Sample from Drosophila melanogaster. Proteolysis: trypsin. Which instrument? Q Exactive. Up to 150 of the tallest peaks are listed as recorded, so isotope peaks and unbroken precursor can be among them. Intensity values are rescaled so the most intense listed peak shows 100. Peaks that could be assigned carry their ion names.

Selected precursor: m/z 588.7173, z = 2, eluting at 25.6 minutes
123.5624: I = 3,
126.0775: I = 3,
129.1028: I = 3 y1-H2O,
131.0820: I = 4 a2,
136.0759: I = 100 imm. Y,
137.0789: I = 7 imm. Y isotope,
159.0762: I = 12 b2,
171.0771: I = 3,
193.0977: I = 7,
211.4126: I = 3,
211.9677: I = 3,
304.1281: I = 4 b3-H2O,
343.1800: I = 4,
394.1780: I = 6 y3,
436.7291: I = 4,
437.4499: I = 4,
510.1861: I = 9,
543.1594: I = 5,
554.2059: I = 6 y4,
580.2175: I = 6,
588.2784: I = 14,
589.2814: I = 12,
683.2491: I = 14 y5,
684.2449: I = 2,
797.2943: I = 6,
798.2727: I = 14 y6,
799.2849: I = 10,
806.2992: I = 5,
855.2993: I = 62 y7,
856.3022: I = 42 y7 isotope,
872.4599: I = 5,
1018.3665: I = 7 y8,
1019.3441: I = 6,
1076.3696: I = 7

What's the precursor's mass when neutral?
Evaluating 2 × (m/z − 1.00728) gives 1175.420 Da.

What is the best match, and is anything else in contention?
1. TGYGDEC(cam)C(cam)SK	confident

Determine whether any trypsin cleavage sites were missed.
No site was missed.